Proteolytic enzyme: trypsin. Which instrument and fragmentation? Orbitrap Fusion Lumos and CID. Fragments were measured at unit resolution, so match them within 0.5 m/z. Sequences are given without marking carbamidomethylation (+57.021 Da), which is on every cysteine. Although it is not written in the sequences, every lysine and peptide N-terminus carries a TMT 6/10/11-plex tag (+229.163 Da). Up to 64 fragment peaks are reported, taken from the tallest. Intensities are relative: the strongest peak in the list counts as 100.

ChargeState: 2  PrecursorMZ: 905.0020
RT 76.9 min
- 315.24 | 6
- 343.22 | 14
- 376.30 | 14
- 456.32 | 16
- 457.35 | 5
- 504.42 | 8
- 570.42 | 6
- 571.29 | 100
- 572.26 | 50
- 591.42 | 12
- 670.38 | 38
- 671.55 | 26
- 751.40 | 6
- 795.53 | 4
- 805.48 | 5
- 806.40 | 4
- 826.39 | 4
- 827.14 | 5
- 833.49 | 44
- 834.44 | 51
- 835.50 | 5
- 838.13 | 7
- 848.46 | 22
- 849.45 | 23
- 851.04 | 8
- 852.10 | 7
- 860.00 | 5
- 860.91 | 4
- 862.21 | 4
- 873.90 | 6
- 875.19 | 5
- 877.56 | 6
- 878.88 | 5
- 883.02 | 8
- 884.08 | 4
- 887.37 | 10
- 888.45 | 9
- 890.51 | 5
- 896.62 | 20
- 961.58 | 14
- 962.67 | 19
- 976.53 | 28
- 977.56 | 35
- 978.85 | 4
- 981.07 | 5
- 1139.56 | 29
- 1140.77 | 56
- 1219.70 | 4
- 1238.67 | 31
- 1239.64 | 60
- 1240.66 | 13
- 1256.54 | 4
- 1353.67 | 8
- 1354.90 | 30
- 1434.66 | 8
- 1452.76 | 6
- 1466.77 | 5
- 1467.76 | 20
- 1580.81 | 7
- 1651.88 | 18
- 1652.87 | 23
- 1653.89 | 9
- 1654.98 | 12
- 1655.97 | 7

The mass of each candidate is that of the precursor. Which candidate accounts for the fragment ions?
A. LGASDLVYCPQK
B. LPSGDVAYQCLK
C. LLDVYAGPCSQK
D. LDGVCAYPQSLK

C, which is LLDVYAGPCSQK. b and y ions that find a matching peak: 4 for A, 3 for B, 17 for C and 3 for D.

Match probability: 99%
Explained peaks: 376.30 y1, 504.42 y2, 591.42 y3, 751.40 y4, 848.46 y5, 976.53 y7, 1139.56 y8, 570.42 y8^2+, 1238.67 y9, 1353.67 y10, 1466.77 y11, 343.22 b1, 456.32 b2, 571.29 b3, 670.38 b4, 833.49 b5, 961.58 b7, 887.37 y6-H2O, 315.24 a1, 805.48 a5, 457.35 b2 13C, 572.26 b3 13C